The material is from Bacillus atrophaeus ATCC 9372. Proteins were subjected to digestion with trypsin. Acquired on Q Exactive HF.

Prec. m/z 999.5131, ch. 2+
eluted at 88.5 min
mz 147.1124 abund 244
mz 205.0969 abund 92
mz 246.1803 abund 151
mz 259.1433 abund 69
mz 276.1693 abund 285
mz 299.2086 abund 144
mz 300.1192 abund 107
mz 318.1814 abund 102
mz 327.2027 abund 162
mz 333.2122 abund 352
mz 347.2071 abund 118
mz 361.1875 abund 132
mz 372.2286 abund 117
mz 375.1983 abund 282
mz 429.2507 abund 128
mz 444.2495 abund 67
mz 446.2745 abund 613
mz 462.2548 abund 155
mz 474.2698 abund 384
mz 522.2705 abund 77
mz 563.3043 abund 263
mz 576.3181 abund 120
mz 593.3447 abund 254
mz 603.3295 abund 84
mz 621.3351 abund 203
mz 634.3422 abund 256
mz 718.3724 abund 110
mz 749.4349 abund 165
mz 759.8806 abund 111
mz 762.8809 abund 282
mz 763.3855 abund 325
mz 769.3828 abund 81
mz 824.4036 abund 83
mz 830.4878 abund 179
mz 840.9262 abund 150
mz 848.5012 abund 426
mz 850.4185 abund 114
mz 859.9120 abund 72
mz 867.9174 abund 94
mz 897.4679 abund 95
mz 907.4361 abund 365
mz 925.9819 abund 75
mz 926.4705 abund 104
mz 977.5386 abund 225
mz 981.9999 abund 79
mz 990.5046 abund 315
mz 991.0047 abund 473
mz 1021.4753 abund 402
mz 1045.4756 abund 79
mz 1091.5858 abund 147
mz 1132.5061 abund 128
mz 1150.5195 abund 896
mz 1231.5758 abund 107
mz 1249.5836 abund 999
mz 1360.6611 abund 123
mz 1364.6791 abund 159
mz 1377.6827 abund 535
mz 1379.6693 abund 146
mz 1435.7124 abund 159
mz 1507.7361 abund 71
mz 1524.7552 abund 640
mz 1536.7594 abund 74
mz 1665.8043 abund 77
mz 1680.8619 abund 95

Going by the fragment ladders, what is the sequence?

The uncharged mass of the precursor at m/z 999.5131 (2+) is 1997.012 Da.

y ions read from the C-terminal end; the starting point is water plus a proton (19.018):
y1 147.1124: +128.0946 = K
y2 246.1803: +99.0679 = V
y3 333.2122: +87.0319 = S
y4 462.2548: +129.0426 = E
y5 563.3043: +101.0495 = T
y6 634.3422: +71.0379 = A
y7 763.3855: +129.0433 = E
y8 850.4185: +87.0330 = S
y9 907.4361: +57.0176 = G
y10 1021.4753: +114.0392 = N
y11 1150.5195: +129.0442 = E
y12 1249.5836: +99.0641 = V
y13 1377.6827: +128.0991 = K
y14 1524.7552: +147.0725 = F
y ion 1680.8619: +156.1067 = a mass that would fit R, or G + V
Final y -> MH+: 317.16 = a gap, not read here

b ions, from the N-terminus, starting at a proton (1.007):
b2 205.0969: +204.0896 = a mass that would fit F + G
b3 318.1814: +113.0845 = L/I
b4 375.1983: +57.0169 = G
b5 474.2698: +99.0715 = V
b6 621.3351: +147.0653 = F
b7 749.4349: +128.0998 = K
b8 848.5012: +99.0663 = V
b9 977.5386: +129.0374 = E
b10 1091.5858: +114.0472 = N
b ion 1364.6791: +273.0933 = a mass that would fit S + W
b ion 1435.7124: +71.0333 = A
b ion 1536.7594: +101.0470 = T
b ion 1665.8043: +129.0449 = E
Last b ion to MH+ minus water: 314.20 = a gap, not read here

These steps get as far as {204.0896}LGVFKVENGSEATESVK, leaving the gaps open. Read L as L or I.

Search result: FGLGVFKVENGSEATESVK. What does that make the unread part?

FG accounts for the 204.0896 gap (calc. 204.090).
Whole peptide: calculated 1997.011 Da, measured 1997.012.

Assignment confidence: 99%
Explained peaks:
147.1124	y1
205.0969	b2
246.1803	y2
276.1693	int FK
318.1814	b3
327.2027	int GLGV
333.2122	y3
347.2071	a4
375.1983	b4
444.2495	y4-H2O
446.2745	a5
462.2548	y4
474.2698	b5
563.3043	y5
593.3447	a6
603.3295	b6-H2O
621.3351	b6
634.3422	y6
718.3724	b14^2
749.4349	b7
759.8806	b15-H2O^2
762.8809	y14^2
763.3855	y7
824.4036	b16-H2O^2
830.4878	b8-H2O
840.9262	y16^2
848.5012	b8
850.4185	y8
867.9174	b17-H2O^2
897.4679	y17^2
907.4361	y9
925.9819	y18^2
926.4705	b18^2
977.5386	b9
990.5046	precursor-H2O^2
991.0047	precursor-NH3^2
1021.4753	y10
1091.5858	b10
1132.5061	y11-H2O
1150.5195	y11
1231.5758	y12-H2O
1249.5836	y12
1360.6611	y13-NH3
1364.6791	b13
1377.6827	y13
1435.7124	b14
1507.7361	y14-NH3
1524.7552	y14
1536.7594	b15
1665.8043	b16
1680.8619	y16